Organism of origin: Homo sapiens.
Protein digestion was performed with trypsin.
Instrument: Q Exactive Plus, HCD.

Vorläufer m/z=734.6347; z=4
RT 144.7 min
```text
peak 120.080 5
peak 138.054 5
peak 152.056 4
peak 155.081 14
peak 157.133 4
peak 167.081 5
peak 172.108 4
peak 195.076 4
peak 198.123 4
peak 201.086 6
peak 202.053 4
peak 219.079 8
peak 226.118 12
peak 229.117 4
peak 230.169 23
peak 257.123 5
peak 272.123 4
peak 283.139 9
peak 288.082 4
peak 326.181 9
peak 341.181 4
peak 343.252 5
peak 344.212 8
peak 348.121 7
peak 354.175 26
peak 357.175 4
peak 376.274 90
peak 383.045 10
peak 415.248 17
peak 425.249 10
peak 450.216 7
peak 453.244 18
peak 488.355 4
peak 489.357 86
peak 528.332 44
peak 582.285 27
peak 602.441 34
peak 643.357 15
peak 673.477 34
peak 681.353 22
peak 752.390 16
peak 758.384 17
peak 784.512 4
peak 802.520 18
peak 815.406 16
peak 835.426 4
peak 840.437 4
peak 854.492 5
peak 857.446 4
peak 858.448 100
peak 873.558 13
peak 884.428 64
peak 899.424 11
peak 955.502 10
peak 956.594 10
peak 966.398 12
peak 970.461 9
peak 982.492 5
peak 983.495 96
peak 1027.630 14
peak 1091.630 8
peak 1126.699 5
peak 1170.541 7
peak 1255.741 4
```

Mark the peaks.
376.274	y1
489.357	y2
602.441	y3
673.477	y4
802.520	y5
873.558	y6
1091.630	y8
344.212	b1
415.248	b2
528.332	b3
643.357	b4
758.384	b5
815.406	b6
966.398	b7
784.512	y5-H2O
956.594	y7-CH4SO
1027.630	y8-CH4SO
1126.699	y9-CH4SO
1255.741	y10-CH4SO
226.118	PGA internal
257.123	GAGA internal
272.123	AEA internal
283.139	PGAG internal
288.082	DDG internal
348.121	M(+15.99)AE internal
354.175	PGAGA internal
357.175	GAVE internal
453.244	PGAGAV internal
230.169	intact tag

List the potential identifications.
(+229.16)-NAIDDGC(+47.98)VVPGAGAVEVAM(+15.99)AEALIK(+229.16)
Estimated probability: 90%

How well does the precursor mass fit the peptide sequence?
Theoretical m/z = 734.6344, thus error = +0.4 ppm.

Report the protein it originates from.
T-complex protein 1 subunit zeta (CCT6A, P40227), residues 400 to 424.